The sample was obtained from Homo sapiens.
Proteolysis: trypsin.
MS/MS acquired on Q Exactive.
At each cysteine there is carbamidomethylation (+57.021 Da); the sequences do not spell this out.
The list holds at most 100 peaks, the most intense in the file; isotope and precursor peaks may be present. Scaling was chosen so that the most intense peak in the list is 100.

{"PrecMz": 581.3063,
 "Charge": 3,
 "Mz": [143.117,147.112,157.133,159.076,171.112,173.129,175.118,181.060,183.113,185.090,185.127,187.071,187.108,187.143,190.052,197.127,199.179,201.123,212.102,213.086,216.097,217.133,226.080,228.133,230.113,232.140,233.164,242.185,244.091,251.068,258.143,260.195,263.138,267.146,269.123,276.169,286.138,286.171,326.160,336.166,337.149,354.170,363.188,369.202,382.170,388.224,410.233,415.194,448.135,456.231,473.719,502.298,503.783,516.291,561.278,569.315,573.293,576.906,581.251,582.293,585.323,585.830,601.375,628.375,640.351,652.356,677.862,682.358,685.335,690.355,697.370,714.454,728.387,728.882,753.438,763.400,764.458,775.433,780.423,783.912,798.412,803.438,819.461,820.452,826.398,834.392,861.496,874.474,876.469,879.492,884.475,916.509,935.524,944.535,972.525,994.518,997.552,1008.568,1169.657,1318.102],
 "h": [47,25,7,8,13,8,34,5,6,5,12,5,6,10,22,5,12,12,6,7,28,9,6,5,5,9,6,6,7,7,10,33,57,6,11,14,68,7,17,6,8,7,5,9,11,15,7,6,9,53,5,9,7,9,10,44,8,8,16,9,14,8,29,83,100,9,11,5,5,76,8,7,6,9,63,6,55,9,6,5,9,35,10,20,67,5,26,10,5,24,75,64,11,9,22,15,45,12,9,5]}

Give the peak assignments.
159.076 -> b2+; 175.118 -> y1+; 232.140 -> y2+; 269.123 -> b3-H2O+; 369.202 -> y3+; 415.194 -> int(QTGQ); 456.231 -> y4+; 569.315 -> y5+; 585.323 -> y11++; 585.830 -> y11++ iso1; 640.351 -> y6+; 677.862 -> y13++; 728.387 -> y14++; 728.882 -> y14++ iso1; 753.438 -> y7+; 783.912 -> y15-NH3++; 884.475 -> y8+; 997.552 -> y9+; 1169.657 -> y11+

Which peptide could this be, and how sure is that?
ASQTGQTALMLAISHGR, probability 99%